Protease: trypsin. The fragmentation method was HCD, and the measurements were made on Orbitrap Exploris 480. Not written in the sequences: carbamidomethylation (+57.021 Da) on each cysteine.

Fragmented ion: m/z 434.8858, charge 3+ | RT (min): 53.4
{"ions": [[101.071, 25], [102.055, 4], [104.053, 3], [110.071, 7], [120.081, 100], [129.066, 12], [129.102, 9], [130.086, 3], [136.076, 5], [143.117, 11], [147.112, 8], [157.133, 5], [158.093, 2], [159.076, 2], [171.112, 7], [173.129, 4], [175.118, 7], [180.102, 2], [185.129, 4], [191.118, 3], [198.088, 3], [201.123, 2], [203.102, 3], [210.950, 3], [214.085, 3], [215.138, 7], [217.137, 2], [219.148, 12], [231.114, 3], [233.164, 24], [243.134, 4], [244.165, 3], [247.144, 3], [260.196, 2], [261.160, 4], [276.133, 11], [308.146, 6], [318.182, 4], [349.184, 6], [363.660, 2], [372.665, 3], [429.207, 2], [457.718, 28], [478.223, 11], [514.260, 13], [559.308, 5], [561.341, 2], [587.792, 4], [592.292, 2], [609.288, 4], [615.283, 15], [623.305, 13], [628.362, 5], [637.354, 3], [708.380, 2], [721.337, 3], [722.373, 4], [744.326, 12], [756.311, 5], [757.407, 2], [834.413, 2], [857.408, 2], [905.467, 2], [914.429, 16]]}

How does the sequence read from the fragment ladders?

The neutral mass of the precursor (m/z 434.8858, 3+) is 1301.636 Da.

y-ion ladder, read starting at the C-terminus, from H2O plus a proton (19.018):
y1 175.118: +156.100 = R
y3 349.184: +174.066 = a mass that would fit S + S
y4 478.223: +129.039 = E
y5 615.283: +137.060 = H
y6 744.326: +129.043 = E
y7 857.408: +113.082 = L/I
y8 914.429: +57.021 = G
From: last y ion; to: whole peptide (MH+); difference: 388.21 = an unassigned stretch

b ladder from the N-terminus, baseline proton = 1.007:
b(n) 129.066: +128.059 = a gap, perhaps Q, or A + G
b(n) 276.133: +147.067 = F

The complement of y 914.429 lies 113.09 from b 276.133: L/I

So far the sequence reads <gap 128.059>FLGLEHE<gap 174.066>R, with masses in place of the unread parts. L stands for leucine or isoleucine, which have the same mass.

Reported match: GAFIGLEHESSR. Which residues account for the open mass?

- GA: calculated 128.059, observed 128.059
- SS: calculated 174.064, observed 174.066
Whole peptide: calculated 1301.636 Da, measured 1301.636.

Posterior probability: 0.99
Fragment annotation:
- 175.118: y1 +R
- 349.184: y3 +SS
- 478.223: y4 +E
- 615.283: y5 +H
- 308.146: y5²⁺
- 744.326: y6 +E
- 372.665: y6²⁺
- 857.408: y7 +L
- 429.207: y7²⁺
- 914.429: y8 +G
- 457.718: y8²⁺
- 514.260: y9²⁺ +I
- 587.792: y10²⁺ +F
- 129.066: b2 +GA
- 276.133: b3 +F
- 158.093: y1-NH3
- 363.660: y6-H2O²⁺
- 101.071: a2
- 143.117: int(IG-CO)
- 171.112: int(IG)
- 215.138: int(LE-CO)
- 233.164: int(FI-CO)
- 243.134: int(LE)
- 261.160: int(FI)
- 318.182: int(FIG)
- 102.055: imm E
- 110.071: imm H
- 120.081: imm F